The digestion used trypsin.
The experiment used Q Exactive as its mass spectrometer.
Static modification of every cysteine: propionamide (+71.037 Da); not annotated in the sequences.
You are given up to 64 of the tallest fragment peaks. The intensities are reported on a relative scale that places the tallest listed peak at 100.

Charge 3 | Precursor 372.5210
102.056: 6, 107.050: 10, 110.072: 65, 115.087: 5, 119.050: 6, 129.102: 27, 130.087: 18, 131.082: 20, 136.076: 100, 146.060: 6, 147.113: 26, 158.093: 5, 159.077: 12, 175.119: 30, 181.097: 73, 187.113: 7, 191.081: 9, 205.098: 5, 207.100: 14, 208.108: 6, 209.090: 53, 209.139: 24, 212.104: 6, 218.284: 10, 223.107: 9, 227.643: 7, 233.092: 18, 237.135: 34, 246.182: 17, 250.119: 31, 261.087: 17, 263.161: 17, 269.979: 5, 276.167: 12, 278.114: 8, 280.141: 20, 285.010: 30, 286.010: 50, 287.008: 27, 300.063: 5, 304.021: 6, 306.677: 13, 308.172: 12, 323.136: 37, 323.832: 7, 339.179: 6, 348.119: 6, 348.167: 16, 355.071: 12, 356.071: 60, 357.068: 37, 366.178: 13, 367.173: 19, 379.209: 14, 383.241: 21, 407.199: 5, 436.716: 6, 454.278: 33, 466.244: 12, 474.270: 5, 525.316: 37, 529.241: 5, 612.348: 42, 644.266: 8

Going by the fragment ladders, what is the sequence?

The precursor sits at m/z 372.5210 with charge 3+, so the neutral mass is 1114.541 Da.

y series from the C-terminal end, starting value H2O + H+ (19.018):
y1 147.113: +128.095 = K
y2 246.182: +99.069 = V
y3 383.241: +137.059 = H
y4 454.278: +71.037 = A
y5 525.316: +71.038 = A
y6 612.348: +87.032 = S
The whole peptide (MH+) lies 503.20 above the last y ion, matching unidentified residues

Sequence with mass gaps: (503.20 Da)SAAHVK.

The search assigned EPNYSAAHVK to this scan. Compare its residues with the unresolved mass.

503.20 = EPNY (calculated 503.202)
The peptide's calculated mass is 1114.541 Da.

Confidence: confident, 99%
Matched peaks: 147.113 y1+; 246.182 y2+; 383.241 y3+; 454.278 y4+; 227.643 y4++; 525.316 y5+; 263.161 y5++; 612.348 y6+; 306.677 y6++; 129.102 y1-H2O+; 130.087 y1-NH3+; 436.716 y8-NH3++; 209.090 b2-H2O+; 323.136 b3-H2O+; 644.266 b6-H2O+; 102.056 a1+; 131.082 SA-CO internal; 159.077 SA internal; 209.139 HV-CO internal; 212.104 PN internal; 237.135 HV internal; 250.119 NY-CO internal; 278.114 NY internal; 280.141 AAH internal; 308.172 AHV internal; 367.173 SAAH internal; 379.209 AAHV internal; 110.072 H immonium; 136.076 Y immonium